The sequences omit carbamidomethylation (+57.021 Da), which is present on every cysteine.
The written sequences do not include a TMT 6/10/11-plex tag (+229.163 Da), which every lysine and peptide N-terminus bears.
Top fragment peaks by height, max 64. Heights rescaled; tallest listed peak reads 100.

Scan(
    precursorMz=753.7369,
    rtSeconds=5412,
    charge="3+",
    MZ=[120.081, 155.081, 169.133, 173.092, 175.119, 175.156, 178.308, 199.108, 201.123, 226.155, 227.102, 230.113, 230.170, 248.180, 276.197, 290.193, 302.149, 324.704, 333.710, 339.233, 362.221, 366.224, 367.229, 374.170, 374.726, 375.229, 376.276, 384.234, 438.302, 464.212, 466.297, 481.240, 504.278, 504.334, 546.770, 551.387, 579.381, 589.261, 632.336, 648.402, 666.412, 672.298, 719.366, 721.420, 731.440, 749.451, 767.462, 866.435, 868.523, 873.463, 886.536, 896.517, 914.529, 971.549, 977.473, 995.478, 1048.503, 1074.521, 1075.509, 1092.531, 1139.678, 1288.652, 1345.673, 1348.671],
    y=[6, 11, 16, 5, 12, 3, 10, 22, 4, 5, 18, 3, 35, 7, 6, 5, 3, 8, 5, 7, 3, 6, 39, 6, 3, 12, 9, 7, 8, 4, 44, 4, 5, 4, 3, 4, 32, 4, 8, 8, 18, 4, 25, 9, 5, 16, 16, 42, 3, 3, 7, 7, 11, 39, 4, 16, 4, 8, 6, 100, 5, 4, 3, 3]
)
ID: HVLSTFGPVPEFSGATVER - 99%
Molecular formula: C100[13C]4H160N25[15N]O30 | Calculated monoisotopic mass: 2258.1898 Da | Bonds covered: 14 of 18 | From protein: Lambda-crystallin homolog (Cryl1, Q99KP3) | Residues: 261-279 | Species: Mus musculus | Measured neutral mass: 2258.189 Da
Peak identities: 120.081 (imm. F); 155.081 (internal GP); 173.092 (internal AT); 175.119 (y1+); 199.108 (internal PE-CO); 201.123 (internal LS); 227.102 (internal PE); 230.113 (internal GAT); 230.170 (cleaved tag); 290.193 (b3++); 302.149 (internal FGP); 324.704 (b4-H2O++); 333.710 (b4++); 339.233 (a1+); 367.229 (b1+); 374.170 (internal PEF); 375.229 (b5-H2O++); 384.234 (b5++); 438.302 (a2+); 466.297 (b2+); 504.278 (y4+); 546.770 (y10++); 551.387 (a3+); 579.381 (b3+); 589.261 (internal PEFSGA); 632.336 (y6+); 648.402 (b4-H2O+); 666.412 (b4+); 719.366 (y7+); 749.451 (b5-H2O+); 767.462 (b5+); 866.435 (y8+); 886.536 (a6+); 896.517 (b6-H2O+); 914.529 (b6+); 971.549 (b7+); 977.473 (y9-H2O+); 995.478 (y9+); 1074.521 (y10-H2O+); 1075.509 (y10-NH3+); 1092.531 (y10+); 1288.652 (y12+); 1345.673 (y13+)

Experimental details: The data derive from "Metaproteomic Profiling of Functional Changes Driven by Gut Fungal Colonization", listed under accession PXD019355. The sample derives from Mus musculus. Experimental condition: material: jejunal tissue. Digest: trypsin. MS instrument: Orbitrap Fusion Lumos | fragmentation: HCD.